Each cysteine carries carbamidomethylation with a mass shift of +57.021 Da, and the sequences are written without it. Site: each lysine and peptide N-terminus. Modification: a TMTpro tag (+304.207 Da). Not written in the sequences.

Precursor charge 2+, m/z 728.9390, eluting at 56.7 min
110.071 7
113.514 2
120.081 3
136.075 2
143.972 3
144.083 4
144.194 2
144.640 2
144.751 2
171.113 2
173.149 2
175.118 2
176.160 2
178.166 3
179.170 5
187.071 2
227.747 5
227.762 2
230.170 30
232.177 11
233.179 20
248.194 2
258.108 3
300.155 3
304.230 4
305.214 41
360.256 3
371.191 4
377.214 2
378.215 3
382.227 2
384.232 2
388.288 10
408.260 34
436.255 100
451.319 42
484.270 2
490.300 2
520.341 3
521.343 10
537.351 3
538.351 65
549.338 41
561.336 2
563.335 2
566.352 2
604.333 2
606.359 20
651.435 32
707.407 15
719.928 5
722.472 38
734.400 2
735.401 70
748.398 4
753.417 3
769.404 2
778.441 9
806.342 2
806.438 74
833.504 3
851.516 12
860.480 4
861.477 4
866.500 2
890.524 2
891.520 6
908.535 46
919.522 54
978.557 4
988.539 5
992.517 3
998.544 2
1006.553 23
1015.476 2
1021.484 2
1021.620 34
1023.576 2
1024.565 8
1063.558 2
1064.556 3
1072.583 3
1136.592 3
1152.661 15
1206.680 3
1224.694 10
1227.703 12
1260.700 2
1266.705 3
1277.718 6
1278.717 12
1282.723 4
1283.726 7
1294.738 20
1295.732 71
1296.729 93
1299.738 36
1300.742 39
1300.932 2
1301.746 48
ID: MLGEALSK
Posterior probability: 0.99
Monoisotopic mass: 1455.8616 Da
Error: +1.2 ppm
Explained intensity: 57%
Bond coverage: 7 of 7
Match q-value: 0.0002
Species: Homo sapiens
Peak annotations: 451.319 y1+ | 538.351 y2+ | 651.435 y3+ | 722.472 y4+ | 851.516 y5+ | 908.535 y6+ | 1021.620 y7+ | 436.255 b1+ | 549.338 b2+ | 606.359 b3+ | 735.401 b4+ | 806.438 b5+ | 919.522 b6+ | 1006.553 b7+ | 520.341 y2-H2O+ | 833.504 y5-H2O+ | 890.524 y6-H2O+ | 988.539 b7-H2O+ | 408.260 a1+ | 521.343 a2+ | 707.407 a4+ | 778.441 a5+ | 978.557 a7+ | 719.928 p-H2O++ | 171.113 int. LG | 187.071 int. GE | 258.108 int. GEA | 300.155 int. LGE | 371.191 int. LGEA | 305.214 intact tag

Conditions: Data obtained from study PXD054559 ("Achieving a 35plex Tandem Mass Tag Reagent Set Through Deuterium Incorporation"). The biological source of the sample is Homo sapiens. Sample conditions: material: cells. Digestion was done with trypsin. Fragmentation | HCD.